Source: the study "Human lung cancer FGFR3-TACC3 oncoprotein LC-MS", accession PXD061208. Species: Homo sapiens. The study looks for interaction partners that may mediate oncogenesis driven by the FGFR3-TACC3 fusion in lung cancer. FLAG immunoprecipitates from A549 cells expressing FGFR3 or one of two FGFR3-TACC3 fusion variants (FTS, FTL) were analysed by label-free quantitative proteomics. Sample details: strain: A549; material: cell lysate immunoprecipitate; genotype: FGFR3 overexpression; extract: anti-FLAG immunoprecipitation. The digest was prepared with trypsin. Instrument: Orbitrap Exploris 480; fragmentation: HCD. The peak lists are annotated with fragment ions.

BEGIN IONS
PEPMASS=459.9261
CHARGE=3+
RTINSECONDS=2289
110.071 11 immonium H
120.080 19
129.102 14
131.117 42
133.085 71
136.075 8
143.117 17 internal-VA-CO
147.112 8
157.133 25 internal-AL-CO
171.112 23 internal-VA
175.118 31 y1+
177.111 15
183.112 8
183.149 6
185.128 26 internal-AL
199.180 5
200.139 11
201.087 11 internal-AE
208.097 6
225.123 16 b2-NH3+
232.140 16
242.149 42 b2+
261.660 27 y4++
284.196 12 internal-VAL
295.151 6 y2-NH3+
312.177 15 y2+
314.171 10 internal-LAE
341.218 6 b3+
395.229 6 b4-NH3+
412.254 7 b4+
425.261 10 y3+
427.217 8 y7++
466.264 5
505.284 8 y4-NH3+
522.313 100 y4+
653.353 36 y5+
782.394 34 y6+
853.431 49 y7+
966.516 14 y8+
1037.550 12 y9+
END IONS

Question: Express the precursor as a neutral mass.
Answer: The m/z less the proton mass (1.00728), all multiplied by 3, is 1376.756 Da.

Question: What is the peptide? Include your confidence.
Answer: LQVALAEMPLHR
How sure: very high, 99%

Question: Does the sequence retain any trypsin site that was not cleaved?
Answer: Count: 0.

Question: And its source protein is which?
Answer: Putative GTP-binding protein 6 (GTPBP6, O43824), residues 219 to 230.

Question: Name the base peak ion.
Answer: That's y4+ at m/z 522.313, in other words the last 4 residues (PLHR), charge 1+.

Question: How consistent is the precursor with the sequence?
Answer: The calculated m/z is 459.9272, so the error is -2.4 ppm.